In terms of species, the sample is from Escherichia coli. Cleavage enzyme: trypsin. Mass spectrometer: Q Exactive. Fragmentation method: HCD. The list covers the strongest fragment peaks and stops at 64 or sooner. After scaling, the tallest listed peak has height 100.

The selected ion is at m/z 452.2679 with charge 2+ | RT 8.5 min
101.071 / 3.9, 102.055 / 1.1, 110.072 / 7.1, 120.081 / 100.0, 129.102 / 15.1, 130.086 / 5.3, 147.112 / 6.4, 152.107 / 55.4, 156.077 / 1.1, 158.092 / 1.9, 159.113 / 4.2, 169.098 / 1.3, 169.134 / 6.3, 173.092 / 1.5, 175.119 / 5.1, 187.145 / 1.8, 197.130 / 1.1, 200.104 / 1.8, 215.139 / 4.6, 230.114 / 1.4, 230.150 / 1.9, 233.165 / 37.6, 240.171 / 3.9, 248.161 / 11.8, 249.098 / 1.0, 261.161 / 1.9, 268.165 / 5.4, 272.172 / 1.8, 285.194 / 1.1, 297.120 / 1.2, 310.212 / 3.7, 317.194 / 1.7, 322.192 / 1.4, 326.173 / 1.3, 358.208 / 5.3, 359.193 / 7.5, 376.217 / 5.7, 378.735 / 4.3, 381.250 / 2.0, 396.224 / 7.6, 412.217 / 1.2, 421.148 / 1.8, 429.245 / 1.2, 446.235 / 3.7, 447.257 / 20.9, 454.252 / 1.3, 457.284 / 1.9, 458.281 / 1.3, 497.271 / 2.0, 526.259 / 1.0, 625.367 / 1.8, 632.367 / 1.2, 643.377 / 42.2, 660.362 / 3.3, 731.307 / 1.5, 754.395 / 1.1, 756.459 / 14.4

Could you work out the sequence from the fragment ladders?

The precursor is at m/z 452.2679, its charge is 2+, and its neutral mass is 902.521 Da.

Stepping through the y ions from the C-terminus, beginning from water plus a proton (19.018):
y1 147.112: +128.094 = K
y2 248.161: +101.049 = T
y3 376.217: +128.056 = Q
y4 447.257: +71.040 = A
y 643.377: +196.120 = maybe P + V; order not shown
y 756.459: +113.082 = L/I
What remains between the final y ion and the whole peptide (MH+)? 147.07 = F

Series: b; read from: N-terminus; start: a proton (1.007):
b2 261.161: +260.154 = maybe F + L/I; order not shown
b 457.284: +196.123 = maybe P + V; order not shown

So far the sequence reads FL<196.123>AQTK, with masses in place of the unread parts. I and L are not distinguished.

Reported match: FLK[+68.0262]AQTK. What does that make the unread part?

K[+68.0262] weighs 196.121, for the gap of 196.123.
The whole peptide comes to 902.523 Da, against 902.521 measured.

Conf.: secure, 99%
Labelled peaks:
mz,ion
147.112,y1
248.161,y2
376.217,y3
447.257,y4
643.377,y5
322.192,y5++
756.459,y6
378.735,y6++
261.161,b2
457.284,b3
129.102,y1-H2O
130.086,y1-NH3
230.150,y2-H2O
358.208,y3-H2O
359.193,y3-NH3
429.245,y4-H2O
625.367,y5-H2O
233.165,a2
200.104,internal AQ
230.114,internal QT
240.171,internal K[+68.0262]A-CO
268.165,internal K[+68.0262]A
310.212,internal LK[+68.0262]
381.250,internal LK[+68.0262]A
396.224,internal K[+68.0262]AQ
497.271,internal K[+68.0262]AQT
101.071,immonium Q
120.081,immonium F